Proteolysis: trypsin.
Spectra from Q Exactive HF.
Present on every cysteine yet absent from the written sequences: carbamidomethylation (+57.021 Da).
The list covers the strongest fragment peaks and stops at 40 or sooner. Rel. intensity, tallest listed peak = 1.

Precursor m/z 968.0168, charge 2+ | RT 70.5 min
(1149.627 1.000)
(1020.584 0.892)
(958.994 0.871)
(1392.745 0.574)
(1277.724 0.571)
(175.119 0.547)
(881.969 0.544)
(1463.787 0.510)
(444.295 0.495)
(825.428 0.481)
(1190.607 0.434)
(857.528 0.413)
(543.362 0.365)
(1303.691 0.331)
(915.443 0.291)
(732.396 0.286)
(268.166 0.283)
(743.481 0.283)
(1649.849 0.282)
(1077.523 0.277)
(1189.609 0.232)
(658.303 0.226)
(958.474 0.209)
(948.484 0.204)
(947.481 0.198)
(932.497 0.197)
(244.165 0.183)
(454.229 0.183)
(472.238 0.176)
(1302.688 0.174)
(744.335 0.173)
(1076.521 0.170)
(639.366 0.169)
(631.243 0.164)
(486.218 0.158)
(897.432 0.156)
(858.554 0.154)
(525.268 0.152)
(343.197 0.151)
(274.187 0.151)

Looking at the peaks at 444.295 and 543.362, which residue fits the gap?
The interval measures 99.067 and matches valine (V), residue mass 99.068.

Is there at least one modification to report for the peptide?
Modifications to report: none.

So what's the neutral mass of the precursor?
Neutral mass = 2 × (m/z − 1.00728) = 1934.019 Da.

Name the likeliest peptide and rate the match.
  ATLGEADKEYNSIVGLVR (prob. 99%)

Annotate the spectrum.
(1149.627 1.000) y10
(1020.584 0.892) y9
(958.994 0.871) ?
(1392.745 0.574) y12
(1277.724 0.571) y11
(175.119 0.547) y1
(881.969 0.544) y16(2+)
(1463.787 0.510) y13
(444.295 0.495) y4
(825.428 0.481) y15(2+)
(1190.607 0.434) ?
(857.528 0.413) y8
(543.362 0.365) y5
(1303.691 0.331) ?
(915.443 0.291) b9
(732.396 0.286) y13(2+)
(268.166 0.283) b3-H2O
(743.481 0.283) y7
(1649.849 0.282) y15
(1077.523 0.277) ?
(1189.609 0.232) ?
(658.303 0.226) b7
(958.474 0.209) ?
(948.484 0.204) ?
(947.481 0.198) ?
(932.497 0.197) y17(2+)
(244.165 0.183) ?
(454.229 0.183) b5-H2O
(472.238 0.176) b5
(1302.688 0.174) ?
(744.335 0.173) ?
(1076.521 0.170) ?
(639.366 0.169) y11(2+)
(631.243 0.164) ?
(486.218 0.158) ?
(897.432 0.156) b9-H2O
(858.554 0.154) ?
(525.268 0.152) b6-H2O
(343.197 0.151) b4
(274.187 0.151) y2

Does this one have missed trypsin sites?
No cut occurred after K8, so the count is 1.

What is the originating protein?
Alpha-actinin, sarcomeric (A0A7M7QDL0), residues 585 to 602 (not unique: other genes encoding it, 2).

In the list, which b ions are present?
b4, b5, b7 and b9.

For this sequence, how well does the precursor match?
Referenced to the computed m/z of 968.0127, the error is +4.2 ppm.